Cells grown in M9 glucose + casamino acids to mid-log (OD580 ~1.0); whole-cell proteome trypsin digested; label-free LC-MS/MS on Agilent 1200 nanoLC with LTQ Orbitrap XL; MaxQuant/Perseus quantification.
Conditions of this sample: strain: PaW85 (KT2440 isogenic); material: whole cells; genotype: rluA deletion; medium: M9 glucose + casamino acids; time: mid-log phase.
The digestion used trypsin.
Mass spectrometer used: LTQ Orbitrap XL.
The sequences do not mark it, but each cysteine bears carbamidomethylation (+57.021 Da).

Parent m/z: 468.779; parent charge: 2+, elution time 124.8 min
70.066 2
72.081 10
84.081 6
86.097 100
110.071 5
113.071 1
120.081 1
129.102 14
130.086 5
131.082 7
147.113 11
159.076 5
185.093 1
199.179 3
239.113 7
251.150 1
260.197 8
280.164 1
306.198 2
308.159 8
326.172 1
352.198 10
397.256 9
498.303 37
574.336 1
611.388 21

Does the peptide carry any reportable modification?
Yes. On the peptide: cyclisation to pyroglutamate on the N-terminus.

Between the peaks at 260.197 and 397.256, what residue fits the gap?
They sit 137.059 apart, and that matches histidine (H) (residue mass 137.059).

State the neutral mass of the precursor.
935.543 Da; that is (m/z − 1.00728) times 2.

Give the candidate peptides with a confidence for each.
[-17.0265]-QTLLTHLK, 0.99

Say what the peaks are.
  84.081 Imm-K-NH3
  86.097 Imm-L/I
  110.071 Imm-H
  129.102 y1-H2O
  130.086 y1-NH3
  147.113 y1
  185.093 a2
  239.113 int. TH
  251.150 int. HL
  260.197 y2
  306.198 y5^2+
  308.159 b3-H2O
  326.172 b3
  352.198 int. LTH
  397.256 y3
  498.303 y4
  611.388 y5